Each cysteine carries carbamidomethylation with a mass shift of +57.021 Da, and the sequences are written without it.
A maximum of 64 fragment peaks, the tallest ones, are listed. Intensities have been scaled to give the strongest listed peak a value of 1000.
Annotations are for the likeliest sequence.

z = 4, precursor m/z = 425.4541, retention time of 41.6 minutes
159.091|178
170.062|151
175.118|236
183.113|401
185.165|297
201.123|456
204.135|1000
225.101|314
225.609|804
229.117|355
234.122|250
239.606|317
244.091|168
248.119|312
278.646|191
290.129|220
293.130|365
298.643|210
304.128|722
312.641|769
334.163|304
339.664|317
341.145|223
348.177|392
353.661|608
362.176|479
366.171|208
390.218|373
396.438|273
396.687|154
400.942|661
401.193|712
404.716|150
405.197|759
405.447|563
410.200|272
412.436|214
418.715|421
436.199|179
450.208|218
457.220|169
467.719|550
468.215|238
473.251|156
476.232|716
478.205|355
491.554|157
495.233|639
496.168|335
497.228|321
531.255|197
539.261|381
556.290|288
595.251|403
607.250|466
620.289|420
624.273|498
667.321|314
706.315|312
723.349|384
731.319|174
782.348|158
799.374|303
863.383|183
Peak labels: {"W immonium": 159.091, "int. EV-28": 201.123, "y2": 204.135, "int. EV": 229.117, "b4-17^2+": 239.606, "int. DQ": 244.091, "b4^2+": 248.119, "b5-17^2+": 304.128, "b5^2+": 312.641, "b3-17": 341.145, "b6-17^2+": 353.661, "b6^2+": 362.176, "y3": 390.218, "b7-17^2+": 410.200, "b7^2+": 418.715, "b8-17^2+": 467.719, "y4": 473.251, "b8^2+": 476.232, "b4-17": 478.205, "b4": 495.233, "b9-18^2+": 531.255, "y5-64": 556.290, "b5-17": 607.250, "y5": 620.289, "b5": 624.273, "b6-17": 706.315, "b6": 723.349, "y6-17": 731.319, "y7-64": 799.374, "y7": 863.383}
Rank 1: KNDHEVLDQM(+15.99)T(-18.01)WGK, good
Mass error: +2.4 ppm
Explained intensity: 53%
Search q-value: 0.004
Protein: Vitellogenin domain-containing protein (RvY_01091-1, A0A1D1UL60)
Species: Ramazzottius varieornatus
Precursor neutral mass: 1697.787 Da

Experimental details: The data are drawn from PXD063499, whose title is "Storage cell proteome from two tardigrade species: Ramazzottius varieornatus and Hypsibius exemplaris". The study covers Ramazzottius varieornatus and Hypsibius exemplaris. Sample details: material: storage cells; treatment: starved 48 h. The digestion used trypsin. The instrument was Orbitrap Exploris 480, and the fragmentation method was HCD.